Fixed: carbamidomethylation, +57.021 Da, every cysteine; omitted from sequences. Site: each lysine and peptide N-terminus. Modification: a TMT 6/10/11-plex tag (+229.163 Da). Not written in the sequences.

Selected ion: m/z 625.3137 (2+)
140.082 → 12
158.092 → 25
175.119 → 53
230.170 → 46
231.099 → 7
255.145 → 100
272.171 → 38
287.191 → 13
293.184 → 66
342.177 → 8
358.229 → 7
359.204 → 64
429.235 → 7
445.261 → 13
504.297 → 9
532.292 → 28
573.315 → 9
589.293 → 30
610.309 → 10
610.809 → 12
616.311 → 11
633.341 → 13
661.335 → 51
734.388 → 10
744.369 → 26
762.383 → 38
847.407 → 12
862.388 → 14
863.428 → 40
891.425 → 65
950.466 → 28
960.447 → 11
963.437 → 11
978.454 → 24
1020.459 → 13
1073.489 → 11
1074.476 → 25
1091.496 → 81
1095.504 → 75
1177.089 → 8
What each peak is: y1 +R (175.119), y2 +P (272.171), y3 +S (359.204), y5 +TE (589.293), y8 +GSE (862.388), y9 +T (963.437), b1 +G (287.191), b3 +TG (445.261), b4 +S (532.292), b5 +E (661.335), b6 +T (762.383), b7 +E (891.425), b8 +S (978.454), y1-NH3 (158.092), y2-NH3 (255.145), y3-NH3 (342.177), b6-H2O (744.369), b8-H2O (960.447), a4 (504.297), a5 (633.341), a6 (734.388), a7 (863.428), a8 (950.466), prec-H2O^2 (616.311), internal ET (231.099), whole tag (230.170)
Peptide: GTGSETESPR (0.99)
Mods: only the fixed ones; Chemical formula: C47[13C]4H85N14[15N]O21; Calculated mass: 1248.6149 Da; Mass error: -1.6 ppm; Bonds covered: 9 of 9; Termini: one end was not made by the enzyme; Residues whose order the peaks leave open: none

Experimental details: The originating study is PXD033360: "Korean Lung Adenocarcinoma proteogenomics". The sample under study is from Homo sapiens. Sample conditions: material: lung tissue; clinical group: never-smoker lung adenocarcinoma without EGFR or ALK alteration; extract: tryptic peptides, high-pH reversed-phase fraction, global proteome; fraction: 1. Proteolysis was carried out with trypsin. The peptide ions were fragmented by HCD; the mass spectrometer was Q Exactive.